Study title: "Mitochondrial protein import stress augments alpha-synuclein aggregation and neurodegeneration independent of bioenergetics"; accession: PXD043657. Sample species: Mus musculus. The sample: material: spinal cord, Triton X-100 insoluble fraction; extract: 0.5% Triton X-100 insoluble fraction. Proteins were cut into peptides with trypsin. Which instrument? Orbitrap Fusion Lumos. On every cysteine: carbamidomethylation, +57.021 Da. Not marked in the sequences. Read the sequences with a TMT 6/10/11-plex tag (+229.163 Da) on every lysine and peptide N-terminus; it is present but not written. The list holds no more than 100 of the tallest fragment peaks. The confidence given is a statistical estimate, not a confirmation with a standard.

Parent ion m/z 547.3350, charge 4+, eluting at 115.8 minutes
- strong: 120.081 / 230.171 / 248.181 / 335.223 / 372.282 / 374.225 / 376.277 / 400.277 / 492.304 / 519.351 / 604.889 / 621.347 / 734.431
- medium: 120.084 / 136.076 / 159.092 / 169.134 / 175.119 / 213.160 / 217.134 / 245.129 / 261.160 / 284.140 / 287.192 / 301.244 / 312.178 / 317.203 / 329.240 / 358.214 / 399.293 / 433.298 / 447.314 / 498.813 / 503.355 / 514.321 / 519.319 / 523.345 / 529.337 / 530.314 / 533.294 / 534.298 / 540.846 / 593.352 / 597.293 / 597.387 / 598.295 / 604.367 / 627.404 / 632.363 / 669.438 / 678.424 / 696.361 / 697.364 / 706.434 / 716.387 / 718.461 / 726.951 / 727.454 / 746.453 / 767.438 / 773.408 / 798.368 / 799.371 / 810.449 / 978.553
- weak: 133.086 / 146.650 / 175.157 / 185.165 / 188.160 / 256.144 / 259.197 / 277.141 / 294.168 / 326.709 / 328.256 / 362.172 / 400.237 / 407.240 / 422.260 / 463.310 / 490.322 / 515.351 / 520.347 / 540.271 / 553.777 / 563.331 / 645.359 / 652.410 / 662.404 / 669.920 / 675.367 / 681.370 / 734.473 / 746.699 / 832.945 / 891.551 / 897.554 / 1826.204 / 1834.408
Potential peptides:
#1 VYELPFIVVLDHRK - 99%
Modified residues: only the fixed ones | Molecular formula: C99[13C]8H170N22[15N]2O24 | Calculated mass: 2185.3029 Da | Source protein: Diacylglycerol lipase-beta (Daglb, Q91WC9) | Protein positions: 353-366 | Taxon: Mus musculus | Order not shown by the fragments: I7-V8, L10-D11, H12-R13
Ion assignments: 230.171 (tag ion) | 621.347 (b(3)) | 376.277 (y(1)) | 335.223 (y(3)++) | 120.081 (imm(F)) | 734.431 (b(4)) | 604.889 (y(8)++) | 492.304 (b(2)) | 329.240 (b(1)) | 498.813 (y(6)++) | 593.352 (a(3)) | 678.424 (y(9)++) | 301.244 (a(1)) | 136.076 (imm(Y)) | 669.438 (y(3)) | 727.454 (y(10)++ iso1) | 358.214 (int LPF) | 706.434 (a(4)) | 726.951 (y(10)++) | 978.553 (b(6)) | 767.438 (y(4)-NH3) | 326.709 (y(3)-NH3++) | 652.410 (y(3)-NH3) | 515.351 (y(2)-NH3) | 897.554 (y(5))